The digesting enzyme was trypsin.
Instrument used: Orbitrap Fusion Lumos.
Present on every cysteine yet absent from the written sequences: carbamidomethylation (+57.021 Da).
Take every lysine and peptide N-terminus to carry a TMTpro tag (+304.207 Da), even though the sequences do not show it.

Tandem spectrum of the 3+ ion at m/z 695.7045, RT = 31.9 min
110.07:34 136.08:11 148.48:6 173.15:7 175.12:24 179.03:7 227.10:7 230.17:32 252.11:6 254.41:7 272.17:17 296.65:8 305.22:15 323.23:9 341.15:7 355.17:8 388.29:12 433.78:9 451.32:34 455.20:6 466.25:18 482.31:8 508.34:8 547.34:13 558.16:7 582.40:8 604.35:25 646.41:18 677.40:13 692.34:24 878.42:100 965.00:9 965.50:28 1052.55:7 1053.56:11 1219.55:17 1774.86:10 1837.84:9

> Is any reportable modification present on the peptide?
The answer is no.

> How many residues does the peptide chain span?
Its length is 11 residues.

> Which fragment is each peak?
{"175.12": "y1", "466.25": "y3", "692.34": "y5", "878.42": "y6", "1219.55": "y9", "433.78": "b2++", "482.31": "b3++", "604.35": "b5++", "136.08": "imm(Y)", "305.22": "tag ion"}

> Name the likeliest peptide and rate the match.
  KEPEDWPEQYR (confidence 99%)

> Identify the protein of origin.
Melanoma-associated antigen E1 (Magee1, Q6PCZ4), residues 885 to 895.

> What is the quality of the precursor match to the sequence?
From the calculated m/z, 695.7014, an error of +4.4 ppm follows.

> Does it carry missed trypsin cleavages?
1, after K1.